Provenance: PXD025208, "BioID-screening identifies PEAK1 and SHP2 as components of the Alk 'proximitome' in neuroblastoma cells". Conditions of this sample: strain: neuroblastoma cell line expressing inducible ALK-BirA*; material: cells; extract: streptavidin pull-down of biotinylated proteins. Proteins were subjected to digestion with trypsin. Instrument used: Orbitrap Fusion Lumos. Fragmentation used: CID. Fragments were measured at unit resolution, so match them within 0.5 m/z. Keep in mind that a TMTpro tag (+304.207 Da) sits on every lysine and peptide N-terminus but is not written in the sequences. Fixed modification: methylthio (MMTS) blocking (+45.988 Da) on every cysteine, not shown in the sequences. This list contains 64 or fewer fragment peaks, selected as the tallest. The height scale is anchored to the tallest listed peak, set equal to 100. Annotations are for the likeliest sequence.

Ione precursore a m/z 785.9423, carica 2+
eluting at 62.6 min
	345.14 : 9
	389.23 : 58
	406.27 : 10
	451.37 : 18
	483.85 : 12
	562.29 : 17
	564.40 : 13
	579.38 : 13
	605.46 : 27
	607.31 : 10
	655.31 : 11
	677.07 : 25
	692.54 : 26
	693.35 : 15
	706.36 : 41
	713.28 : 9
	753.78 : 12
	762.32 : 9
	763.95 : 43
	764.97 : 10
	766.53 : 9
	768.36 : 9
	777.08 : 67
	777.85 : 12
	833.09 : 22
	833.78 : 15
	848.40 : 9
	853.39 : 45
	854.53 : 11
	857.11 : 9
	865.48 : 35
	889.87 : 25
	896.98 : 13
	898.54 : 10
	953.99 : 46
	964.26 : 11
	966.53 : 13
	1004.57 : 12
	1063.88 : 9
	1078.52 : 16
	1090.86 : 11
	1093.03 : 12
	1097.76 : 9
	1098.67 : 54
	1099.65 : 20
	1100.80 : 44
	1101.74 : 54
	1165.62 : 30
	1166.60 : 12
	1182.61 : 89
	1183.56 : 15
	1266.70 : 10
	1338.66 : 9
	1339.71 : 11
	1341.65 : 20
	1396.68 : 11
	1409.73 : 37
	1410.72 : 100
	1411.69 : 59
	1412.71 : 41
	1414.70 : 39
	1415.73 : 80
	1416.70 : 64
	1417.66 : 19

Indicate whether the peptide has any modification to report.
None.

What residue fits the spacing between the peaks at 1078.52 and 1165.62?
Observed difference: 87.10. Matching residue: serine (S). Residue mass: 87.03.

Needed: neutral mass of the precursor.
It is 1569.870 Da, since (m/z − 1.00728) × 2 gives that value.

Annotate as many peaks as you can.
* 389.23 = y3+
* 406.27 = b1+
* 579.38 = a3+
* 607.31 = b3+
* 706.36 = b4+
* 777.08 = precursor-H2O++
* 848.40 = y7-NH3+
* 853.39 = b5+
* 854.53 = b5+ isotope
* 865.48 = y7+
* 966.53 = b6+
* 1078.52 = y9+
* 1165.62 = y10+
* 1166.60 = y10+ isotope
* 1182.61 = b8+
* 1183.56 = b8+ isotope
* 1266.70 = b9-NH3+
* 1396.68 = b10+

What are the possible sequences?
TSNVFLTDTIR 0.99

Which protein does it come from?
TBC1 domain family member 8 (TBC1D8, O95759), residues 211 to 221.

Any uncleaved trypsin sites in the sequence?
It has none.

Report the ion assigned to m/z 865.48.
m/z 865.48 is identified as y7+, representing the last 7 residues (FLTDTIR), charge 1+.

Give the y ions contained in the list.
y3, y7, y9 and y10.